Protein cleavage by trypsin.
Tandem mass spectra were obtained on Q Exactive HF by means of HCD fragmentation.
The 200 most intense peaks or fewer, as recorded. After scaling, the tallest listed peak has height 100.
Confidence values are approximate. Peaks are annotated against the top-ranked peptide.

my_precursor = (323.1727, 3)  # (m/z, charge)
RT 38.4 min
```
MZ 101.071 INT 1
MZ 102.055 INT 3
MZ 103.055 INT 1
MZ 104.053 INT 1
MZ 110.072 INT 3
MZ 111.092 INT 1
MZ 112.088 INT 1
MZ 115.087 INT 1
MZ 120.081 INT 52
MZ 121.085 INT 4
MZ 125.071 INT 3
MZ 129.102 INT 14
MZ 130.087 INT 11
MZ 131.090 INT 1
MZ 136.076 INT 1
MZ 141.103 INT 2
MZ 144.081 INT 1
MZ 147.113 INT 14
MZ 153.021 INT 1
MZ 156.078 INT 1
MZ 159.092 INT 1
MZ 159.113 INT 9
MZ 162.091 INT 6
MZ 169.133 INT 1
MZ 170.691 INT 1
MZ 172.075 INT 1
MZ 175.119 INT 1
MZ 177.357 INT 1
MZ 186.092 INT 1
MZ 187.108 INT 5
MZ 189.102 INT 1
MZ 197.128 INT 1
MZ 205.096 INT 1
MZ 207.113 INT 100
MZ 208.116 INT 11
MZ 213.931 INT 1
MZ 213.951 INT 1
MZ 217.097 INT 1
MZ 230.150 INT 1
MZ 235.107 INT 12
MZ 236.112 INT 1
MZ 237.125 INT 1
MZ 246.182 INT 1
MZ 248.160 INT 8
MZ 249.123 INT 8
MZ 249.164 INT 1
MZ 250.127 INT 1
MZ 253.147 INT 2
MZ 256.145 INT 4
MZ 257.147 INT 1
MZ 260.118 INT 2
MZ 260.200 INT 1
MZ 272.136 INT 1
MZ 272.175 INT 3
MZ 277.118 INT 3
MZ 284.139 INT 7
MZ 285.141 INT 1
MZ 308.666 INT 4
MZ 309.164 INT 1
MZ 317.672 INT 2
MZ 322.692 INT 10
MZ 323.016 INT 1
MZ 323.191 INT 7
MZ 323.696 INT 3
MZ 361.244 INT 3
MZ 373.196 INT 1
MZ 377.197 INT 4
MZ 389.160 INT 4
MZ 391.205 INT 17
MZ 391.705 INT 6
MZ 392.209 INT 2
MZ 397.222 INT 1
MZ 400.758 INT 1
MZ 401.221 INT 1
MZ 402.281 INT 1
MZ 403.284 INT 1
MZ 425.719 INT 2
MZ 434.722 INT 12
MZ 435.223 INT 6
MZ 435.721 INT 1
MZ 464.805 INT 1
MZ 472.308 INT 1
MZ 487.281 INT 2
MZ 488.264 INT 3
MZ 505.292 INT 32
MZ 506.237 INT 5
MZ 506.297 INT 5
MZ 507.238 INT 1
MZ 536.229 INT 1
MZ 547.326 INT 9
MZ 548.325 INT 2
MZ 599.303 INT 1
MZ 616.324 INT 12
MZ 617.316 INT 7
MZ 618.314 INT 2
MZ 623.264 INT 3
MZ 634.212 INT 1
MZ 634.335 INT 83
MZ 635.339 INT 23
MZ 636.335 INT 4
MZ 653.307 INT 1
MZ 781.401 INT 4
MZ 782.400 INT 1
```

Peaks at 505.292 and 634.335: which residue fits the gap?
The match is glutamate (E): gap 129.043, residue mass 129.043.

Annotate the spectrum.
* 147.113 = y1 +K
* 246.182 = y2 +V
* 402.281 = y3 +R
* 505.292 = y4 +C
* 253.147 = y4^2+
* 634.335 = y5 +E
* 317.672 = y5^2+
* 781.401 = y6 +F
* 391.205 = y6^2+
* 434.722 = y7^2+ +S
* 187.108 = b2 +VS
* 129.102 = y1-H2O
* 130.087 = y1-NH3
* 487.281 = y4-H2O
* 488.264 = y4-NH3
* 616.324 = y5-H2O
* 308.666 = y5-H2O^2+
* 425.719 = y7-H2O^2+
* 159.113 = a2
* 207.113 = SF-CO internal
* 217.097 = SF-H2O internal
* 235.107 = SF internal
* 249.123 = FE-CO internal
* 260.118 = CR internal
* 277.118 = FE internal
* 389.160 = ECR internal
* 536.229 = FECR internal
* 102.055 = immonium E
* 112.088 = immonium R-NH3
* 120.081 = immonium F
* 121.085 = immonium F isotope
* 131.090 = y1-NH3 isotope
* 208.116 = SF-CO internal isotope
* 236.112 = SF internal isotope
* 250.127 = FE-CO internal isotope
* 391.705 = y6^2+ isotope
* 392.209 = y6^2+ 2nd isotope
* 403.284 = y3 isotope
* 435.223 = y7^2+ isotope
* 435.721 = y7^2+ 2nd isotope
* 506.297 = y4 isotope
* 635.339 = y5 isotope
* 782.400 = y6 isotope

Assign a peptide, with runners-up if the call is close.
1. VSFECRVK | very high